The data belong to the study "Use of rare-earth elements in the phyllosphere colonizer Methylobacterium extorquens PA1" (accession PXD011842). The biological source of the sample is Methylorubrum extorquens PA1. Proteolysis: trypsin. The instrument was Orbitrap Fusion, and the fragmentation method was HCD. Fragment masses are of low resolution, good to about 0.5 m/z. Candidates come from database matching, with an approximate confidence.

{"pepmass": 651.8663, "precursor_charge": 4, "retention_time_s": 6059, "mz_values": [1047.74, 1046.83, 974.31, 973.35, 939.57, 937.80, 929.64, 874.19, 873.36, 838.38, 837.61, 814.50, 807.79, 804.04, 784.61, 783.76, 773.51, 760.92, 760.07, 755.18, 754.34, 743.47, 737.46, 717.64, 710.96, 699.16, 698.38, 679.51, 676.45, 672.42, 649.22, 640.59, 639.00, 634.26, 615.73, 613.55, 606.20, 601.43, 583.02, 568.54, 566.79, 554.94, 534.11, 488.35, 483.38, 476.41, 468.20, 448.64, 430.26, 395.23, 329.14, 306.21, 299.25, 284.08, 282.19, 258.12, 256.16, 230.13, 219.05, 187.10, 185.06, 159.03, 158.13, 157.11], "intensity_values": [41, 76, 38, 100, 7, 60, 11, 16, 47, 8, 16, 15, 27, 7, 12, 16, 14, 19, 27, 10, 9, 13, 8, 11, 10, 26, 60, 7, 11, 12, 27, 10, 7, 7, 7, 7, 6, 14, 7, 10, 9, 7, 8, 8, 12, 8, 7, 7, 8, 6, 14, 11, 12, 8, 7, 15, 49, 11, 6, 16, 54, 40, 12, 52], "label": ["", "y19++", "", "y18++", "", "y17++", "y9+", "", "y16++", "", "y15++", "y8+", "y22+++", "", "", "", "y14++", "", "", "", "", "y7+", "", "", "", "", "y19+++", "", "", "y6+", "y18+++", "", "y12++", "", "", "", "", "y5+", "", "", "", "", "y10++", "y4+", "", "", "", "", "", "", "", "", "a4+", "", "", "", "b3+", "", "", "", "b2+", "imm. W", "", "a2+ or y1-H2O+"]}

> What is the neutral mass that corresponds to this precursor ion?
Applying (m/z − 1.00728) × 4 yields 2603.436 Da.

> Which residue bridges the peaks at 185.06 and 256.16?
Subtraction gives 71.10, which matches the residue mass of alanine (A) (71.04).

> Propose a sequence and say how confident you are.
#1 ALAAWFAEAQLRPLHDAAAILLSR, probability 99%

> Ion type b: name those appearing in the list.
b2 and b3.

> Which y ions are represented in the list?
y4, y5, y6, y7, y8, y9, y10, y12, y14, y15, y16, y17, y18, y19 and y22.

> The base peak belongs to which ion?
m/z 973.35 is due to y18++, that is, the last 18 residues (AEAQLRPLHDAAAILLSR), charge 2+.

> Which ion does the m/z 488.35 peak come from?
The identity of the m/z 488.35 peak is y4+: the last 4 residues (LLSR), charge 1+.